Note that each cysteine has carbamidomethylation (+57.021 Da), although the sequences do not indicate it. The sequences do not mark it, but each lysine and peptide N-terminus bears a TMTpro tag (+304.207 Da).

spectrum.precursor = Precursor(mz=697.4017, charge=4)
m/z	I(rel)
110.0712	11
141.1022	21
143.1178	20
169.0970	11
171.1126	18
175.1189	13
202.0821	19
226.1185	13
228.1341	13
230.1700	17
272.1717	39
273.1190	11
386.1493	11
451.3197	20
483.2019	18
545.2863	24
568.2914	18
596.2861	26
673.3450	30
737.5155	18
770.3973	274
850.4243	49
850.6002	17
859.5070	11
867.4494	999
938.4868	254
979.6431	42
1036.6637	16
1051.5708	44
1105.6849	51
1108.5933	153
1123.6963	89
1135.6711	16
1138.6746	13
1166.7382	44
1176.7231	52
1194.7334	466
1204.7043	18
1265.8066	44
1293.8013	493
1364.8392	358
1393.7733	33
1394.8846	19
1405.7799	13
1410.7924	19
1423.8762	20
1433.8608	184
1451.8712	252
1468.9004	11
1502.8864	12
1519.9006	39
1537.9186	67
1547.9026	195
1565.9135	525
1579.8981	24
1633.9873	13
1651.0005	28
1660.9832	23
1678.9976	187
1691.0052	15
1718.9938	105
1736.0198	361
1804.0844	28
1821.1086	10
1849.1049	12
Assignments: 175.1189 y1 +R, 272.1717 y2 +P, 545.2863 y4 +CI, 673.3450 y5 +Q, 770.3973 y6 +P, 867.4494 y7 +P, 938.4868 y8 +A, 1051.5708 y9 +I, 1108.5933 y10 +G, 737.5155 b1 +K, 850.6002 b2 +L, 979.6431 b3 +E, 1036.6637 b4 +G, 1123.6963 b5 +S, 1194.7334 b6 +A, 1293.8013 b7 +V, 1364.8392 b8 +A, 1451.8712 b9 +S, 1565.9135 b10 +N, 1678.9976 b11 +L, 1736.0198 b12 +G, 1849.1049 b13 +I, 850.4243 y7-NH3, 1105.6849 b5-H2O, 1176.7231 b6-H2O, 1433.8608 b9-H2O, 1547.9026 b10-H2O, 1660.9832 b11-H2O, 1718.9938 b12-NH3, 859.5070 b12-H2O²⁺, 1166.7382 a6, 1265.8066 a7, 1423.8762 a9, 1537.9186 a10, 1651.0005 a11, 1821.1086 a13, 141.1022 internal AP-CO, 143.1178 internal AV-CO, 169.0970 internal AP, 171.1126 internal AV, 202.0821 internal SN, 226.1185 internal PQ, 228.1341 internal NL, 273.1190 internal ASN, 386.1493 internal PQC, 483.2019 internal PPQC, 596.2861 internal PPQCI
Leading candidate: KLEGSAVASNLGIAPPQCIPR
Confidence: very high
Modified residues: only the fixed ones
Molecular formula: C110[13C]14H210N30[15N]4O35S
Intensity explained: 94%
Backbone bonds with an ion: 19 of 20
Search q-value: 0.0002

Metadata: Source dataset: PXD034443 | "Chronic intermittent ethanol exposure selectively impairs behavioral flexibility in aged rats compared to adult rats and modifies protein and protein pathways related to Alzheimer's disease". The sample material stems from Rattus norvegicus. Experimental condition: material: hippocampus; time: young adult (8 weeks old at start); tmt mix: ethanol gavage and water gavage rats; fraction: 14. The sample was digested using trypsin. Spectra from Q Exactive HF.